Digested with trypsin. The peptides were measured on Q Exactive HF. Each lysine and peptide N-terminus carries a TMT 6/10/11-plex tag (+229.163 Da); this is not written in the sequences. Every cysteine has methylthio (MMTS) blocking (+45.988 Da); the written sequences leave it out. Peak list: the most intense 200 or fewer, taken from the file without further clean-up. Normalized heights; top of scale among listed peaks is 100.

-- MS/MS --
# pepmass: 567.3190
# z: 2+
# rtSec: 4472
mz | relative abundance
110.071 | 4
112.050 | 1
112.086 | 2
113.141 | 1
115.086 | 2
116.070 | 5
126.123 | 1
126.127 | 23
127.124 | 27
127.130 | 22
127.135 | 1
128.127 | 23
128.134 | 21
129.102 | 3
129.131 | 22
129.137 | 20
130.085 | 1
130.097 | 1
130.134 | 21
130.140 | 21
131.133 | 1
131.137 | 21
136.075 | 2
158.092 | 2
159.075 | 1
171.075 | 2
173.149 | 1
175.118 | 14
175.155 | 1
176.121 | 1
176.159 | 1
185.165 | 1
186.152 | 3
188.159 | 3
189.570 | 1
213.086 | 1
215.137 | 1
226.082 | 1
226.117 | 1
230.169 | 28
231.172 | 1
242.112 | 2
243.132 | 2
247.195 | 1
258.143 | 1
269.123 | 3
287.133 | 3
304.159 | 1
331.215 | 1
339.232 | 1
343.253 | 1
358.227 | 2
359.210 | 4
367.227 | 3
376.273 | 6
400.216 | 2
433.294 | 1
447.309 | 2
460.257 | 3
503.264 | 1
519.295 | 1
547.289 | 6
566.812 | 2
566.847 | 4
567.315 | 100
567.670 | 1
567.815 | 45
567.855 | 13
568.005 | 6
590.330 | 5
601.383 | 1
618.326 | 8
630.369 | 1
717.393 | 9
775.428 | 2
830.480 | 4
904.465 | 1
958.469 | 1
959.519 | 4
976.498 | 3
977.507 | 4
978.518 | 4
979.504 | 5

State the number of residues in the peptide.
It contains 8 residues.

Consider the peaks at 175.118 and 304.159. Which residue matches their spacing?
Spacing 129.041 -> glutamate (E), residue mass 129.043.

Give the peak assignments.
112.086 imm R-NH3, 126.123 tag reporter, 126.127 tag reporter, 127.124 tag reporter, 127.130 tag reporter, 127.135 tag reporter, 128.127 tag reporter, 128.134 tag reporter, 129.131 tag reporter, 129.137 tag reporter, 130.134 tag reporter, 130.140 tag reporter, 131.133 tag reporter, 131.137 tag reporter, 158.092 y1-NH3, 175.118 y1, 176.121 y1 iso1, 230.169 intact tag, 231.172 intact tag iso1, 258.143 internal SAV, 287.133 y2-NH3, 304.159 y2, 331.215 a1, 359.210 b1, 400.216 y3-NH3, 460.257 b2, 519.295 a3, 547.289 b3, 567.315 precursor^2, 567.815 precursor^2 iso1, 590.330 a4, 618.326 b4, 717.393 b5, 775.428 y7, 830.480 b6, 959.519 b7

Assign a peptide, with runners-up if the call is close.
ETSAVLER [confident]

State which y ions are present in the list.
y1, y2 and y7.

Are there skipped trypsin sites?
Zero.

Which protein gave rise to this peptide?
tRNA (32-2'-O)-methyltransferase regulator THADA (Thada, A8C756, Mus musculus), residues 871 to 878 (shared; other genes: 2).

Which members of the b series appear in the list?
b1, b2, b3, b4, b5, b6 and b7.